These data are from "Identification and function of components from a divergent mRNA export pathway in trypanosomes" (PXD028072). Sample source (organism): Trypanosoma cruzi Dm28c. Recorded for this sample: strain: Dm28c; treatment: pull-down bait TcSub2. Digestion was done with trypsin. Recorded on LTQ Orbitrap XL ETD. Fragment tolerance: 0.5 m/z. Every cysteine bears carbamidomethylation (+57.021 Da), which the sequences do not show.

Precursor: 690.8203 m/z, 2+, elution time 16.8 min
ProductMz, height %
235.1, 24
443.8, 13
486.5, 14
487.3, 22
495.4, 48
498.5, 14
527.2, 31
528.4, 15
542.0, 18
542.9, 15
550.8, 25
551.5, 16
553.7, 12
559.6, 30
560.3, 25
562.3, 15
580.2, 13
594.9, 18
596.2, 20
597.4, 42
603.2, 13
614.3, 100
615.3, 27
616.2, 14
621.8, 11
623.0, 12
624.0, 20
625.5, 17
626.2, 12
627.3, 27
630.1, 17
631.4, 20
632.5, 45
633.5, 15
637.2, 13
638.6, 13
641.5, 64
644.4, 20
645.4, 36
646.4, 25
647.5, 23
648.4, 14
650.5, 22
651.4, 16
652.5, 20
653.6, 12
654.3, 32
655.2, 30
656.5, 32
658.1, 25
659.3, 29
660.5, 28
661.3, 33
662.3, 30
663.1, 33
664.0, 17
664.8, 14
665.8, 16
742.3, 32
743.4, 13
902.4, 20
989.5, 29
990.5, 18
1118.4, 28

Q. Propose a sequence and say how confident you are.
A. VYESCKSNHTR [0.99]

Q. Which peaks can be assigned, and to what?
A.
| m/z | ion |
|---|---|
| 527.2 | y4 |
| 614.3 | y5 |
| 742.3 | y6 |
| 902.4 | y7 |
| 989.5 | y8 |
| 495.4 | y8^2 |
| 1118.4 | y9 |
| 641.5 | y10^2 |
| 596.2 | y5-H2O |
| 235.1 | a2 |
| 528.4 | y4 iso1 |
| 615.3 | y5 iso1 |
| 743.4 | y6 iso1 |
| 990.5 | y8 iso1 |